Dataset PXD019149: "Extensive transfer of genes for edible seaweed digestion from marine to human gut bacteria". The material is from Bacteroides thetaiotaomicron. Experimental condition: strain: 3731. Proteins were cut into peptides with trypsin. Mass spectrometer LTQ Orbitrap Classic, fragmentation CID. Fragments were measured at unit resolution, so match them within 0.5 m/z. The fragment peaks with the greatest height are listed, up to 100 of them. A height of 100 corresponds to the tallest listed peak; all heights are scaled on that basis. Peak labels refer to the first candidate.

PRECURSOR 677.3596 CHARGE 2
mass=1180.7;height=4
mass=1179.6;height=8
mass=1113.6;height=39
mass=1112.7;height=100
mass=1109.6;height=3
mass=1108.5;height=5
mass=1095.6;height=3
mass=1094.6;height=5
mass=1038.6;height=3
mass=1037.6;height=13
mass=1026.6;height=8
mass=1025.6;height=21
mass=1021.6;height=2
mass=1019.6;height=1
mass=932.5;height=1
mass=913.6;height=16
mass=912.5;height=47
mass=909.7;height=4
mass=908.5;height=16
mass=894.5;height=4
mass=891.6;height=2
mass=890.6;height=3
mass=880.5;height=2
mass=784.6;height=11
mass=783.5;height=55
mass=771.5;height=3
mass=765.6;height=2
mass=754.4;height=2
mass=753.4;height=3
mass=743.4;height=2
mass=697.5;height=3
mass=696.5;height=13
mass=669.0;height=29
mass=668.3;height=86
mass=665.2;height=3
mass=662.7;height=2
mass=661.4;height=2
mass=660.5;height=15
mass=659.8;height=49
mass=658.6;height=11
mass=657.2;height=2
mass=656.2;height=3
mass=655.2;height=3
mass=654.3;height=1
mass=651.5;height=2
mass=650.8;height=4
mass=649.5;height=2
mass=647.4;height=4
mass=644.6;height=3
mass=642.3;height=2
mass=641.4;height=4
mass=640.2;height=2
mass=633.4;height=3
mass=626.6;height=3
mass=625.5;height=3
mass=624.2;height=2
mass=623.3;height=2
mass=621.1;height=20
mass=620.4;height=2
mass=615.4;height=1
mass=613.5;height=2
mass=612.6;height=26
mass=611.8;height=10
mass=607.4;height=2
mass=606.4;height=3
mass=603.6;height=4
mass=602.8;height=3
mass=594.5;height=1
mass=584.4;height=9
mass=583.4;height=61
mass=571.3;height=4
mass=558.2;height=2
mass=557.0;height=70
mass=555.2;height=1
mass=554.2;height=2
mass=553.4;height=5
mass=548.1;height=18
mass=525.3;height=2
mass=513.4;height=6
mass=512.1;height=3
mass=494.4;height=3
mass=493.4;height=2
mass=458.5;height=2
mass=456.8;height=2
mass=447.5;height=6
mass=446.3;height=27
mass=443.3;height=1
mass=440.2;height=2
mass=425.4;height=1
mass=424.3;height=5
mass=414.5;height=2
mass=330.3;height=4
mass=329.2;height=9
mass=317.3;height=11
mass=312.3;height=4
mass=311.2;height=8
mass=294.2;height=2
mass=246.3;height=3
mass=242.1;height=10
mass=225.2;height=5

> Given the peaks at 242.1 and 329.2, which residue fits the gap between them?
A difference of 87.1 is observed; it matches serine (S), residue mass 87.0.

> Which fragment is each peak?
y2 = 246.3 | y3 = 317.3 | y4 = 446.3 | y5 = 583.4 | y6 = 696.5 | y7 = 783.5 | y8 = 912.5 | y9 = 1025.6 | y9^2 = 513.4 | y10 = 1112.7 | y10^2 = 557.0 | y11^2 = 621.1 | b2 = 242.1 | b3 = 329.2 | b7 = 771.5 | b8 = 908.5 | b9 = 1037.6 | b11 = 1179.6 | y8-H2O = 894.5 | y10-H2O = 1094.6 | y10-H2O^2 = 548.1 | b2-NH3 = 225.2 | b3-H2O = 311.2 | b4-H2O = 424.3 | b5-H2O = 553.4 | b6-NH3 = 641.4 | b8-H2O = 890.6 | p-H2O^2 = 668.3 | y4+i = 447.5 | b5-H2O+i = 554.2 | y5+i = 584.4 | b6-NH3+i = 642.3 | y6+i = 697.5 | y7+i = 784.6 | b8+i = 909.7 | y8+i = 913.6 | y9+i = 1026.6 | b9+i = 1038.6 | y10+i = 1113.6 | b11+i = 1180.7

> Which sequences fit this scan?
IQSLESIHEAAR (0.99)

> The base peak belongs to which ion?
Ion: y10. m/z: 1112.7. Corresponds to the last 10 residues (SLESIHEAAR), charge 1+.

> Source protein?
tRNA threonylcarbamoyladenosine biosynthesis protein TsaE (ydiB, A0A174UKI6), residues 5 to 16.